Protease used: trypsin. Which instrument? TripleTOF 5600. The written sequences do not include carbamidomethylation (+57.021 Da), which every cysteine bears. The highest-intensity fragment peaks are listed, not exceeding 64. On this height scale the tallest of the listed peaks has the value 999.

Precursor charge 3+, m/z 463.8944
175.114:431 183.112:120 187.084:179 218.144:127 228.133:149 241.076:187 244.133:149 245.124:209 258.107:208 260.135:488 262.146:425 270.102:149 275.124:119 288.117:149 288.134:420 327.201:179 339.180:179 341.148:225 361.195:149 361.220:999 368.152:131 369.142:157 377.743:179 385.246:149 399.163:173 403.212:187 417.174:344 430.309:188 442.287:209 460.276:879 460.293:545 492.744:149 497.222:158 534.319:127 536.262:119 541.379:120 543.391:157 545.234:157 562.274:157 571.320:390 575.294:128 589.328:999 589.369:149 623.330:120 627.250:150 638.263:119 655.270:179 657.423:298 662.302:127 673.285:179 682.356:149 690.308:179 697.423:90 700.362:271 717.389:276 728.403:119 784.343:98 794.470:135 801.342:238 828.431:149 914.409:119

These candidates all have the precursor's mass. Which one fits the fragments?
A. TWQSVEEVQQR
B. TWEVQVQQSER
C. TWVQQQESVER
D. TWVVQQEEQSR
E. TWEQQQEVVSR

E

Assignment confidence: 99%
Fragment annotation: 262.146 is y2, 361.220 is y3, 460.293 is y4, 589.328 is y5, 717.389 is y6, 288.134 is b2, 417.174 is b3, 545.234 is b4, 673.285 is b5, 801.342 is b6, 245.124 is y2-NH3, 571.320 is y5-H2O, 700.362 is y6-NH3, 828.431 is y7-NH3, 399.163 is b3-H2O, 260.135 is a2, 258.107 is internal EQ